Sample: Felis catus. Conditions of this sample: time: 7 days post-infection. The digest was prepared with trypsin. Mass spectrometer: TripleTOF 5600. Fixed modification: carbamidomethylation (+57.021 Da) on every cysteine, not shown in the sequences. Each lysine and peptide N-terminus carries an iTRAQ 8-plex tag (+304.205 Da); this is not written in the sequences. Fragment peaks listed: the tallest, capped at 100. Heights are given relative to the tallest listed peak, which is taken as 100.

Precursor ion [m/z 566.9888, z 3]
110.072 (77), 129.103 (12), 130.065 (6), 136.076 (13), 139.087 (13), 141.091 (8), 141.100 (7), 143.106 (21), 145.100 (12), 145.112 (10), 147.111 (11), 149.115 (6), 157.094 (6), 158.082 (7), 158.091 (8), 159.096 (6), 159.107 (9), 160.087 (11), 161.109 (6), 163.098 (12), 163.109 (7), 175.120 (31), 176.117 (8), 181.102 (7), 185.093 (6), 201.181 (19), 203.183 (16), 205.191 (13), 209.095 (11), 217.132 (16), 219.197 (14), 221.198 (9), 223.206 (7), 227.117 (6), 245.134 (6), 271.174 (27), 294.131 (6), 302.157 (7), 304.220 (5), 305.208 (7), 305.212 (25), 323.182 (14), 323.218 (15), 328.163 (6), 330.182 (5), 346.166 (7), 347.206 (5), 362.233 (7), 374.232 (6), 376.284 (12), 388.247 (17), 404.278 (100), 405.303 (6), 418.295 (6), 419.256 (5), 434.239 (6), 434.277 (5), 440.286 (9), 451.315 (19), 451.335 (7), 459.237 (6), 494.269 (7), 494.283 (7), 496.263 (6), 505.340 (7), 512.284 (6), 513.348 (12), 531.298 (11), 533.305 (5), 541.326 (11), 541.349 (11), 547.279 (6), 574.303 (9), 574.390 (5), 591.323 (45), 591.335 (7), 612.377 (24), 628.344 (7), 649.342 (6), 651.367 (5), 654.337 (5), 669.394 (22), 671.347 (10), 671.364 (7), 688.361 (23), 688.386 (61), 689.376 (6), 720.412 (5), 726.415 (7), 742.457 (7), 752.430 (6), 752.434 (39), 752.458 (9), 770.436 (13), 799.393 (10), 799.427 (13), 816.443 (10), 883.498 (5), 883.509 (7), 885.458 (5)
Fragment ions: {"175.120": "y1 +R", "347.206": "y3 +TA", "494.269": "y4 +F", "591.323": "y5 +P", "688.386": "y6 +P", "816.443": "y7 +Q", "404.278": "b1 +V", "541.349": "b2 +H", "271.174": "b2^2+", "612.377": "b3 +A", "669.394": "b4 +G", "770.436": "b5 +T", "158.091": "y1-17", "330.182": "y3-17", "574.303": "y5-17", "671.347": "y6-17", "752.434": "b5-18", "376.284": "a1", "513.348": "a2", "742.457": "a5", "110.072": "immonium H", "305.212": "whole tag"}
Proposed peptide: VHAGTLQPPFTAR
ID confidence: very strong
Precursor error: -4.4 ppm; Matched intensity: 45%; Cleavages seen: 11 of 12; From protein: Integrator complex subunit 5 (INTS5, A0ABI8ARZ5); Residues: 561-573; Organism: Felis catus; Neutral mass: 1697.945 Da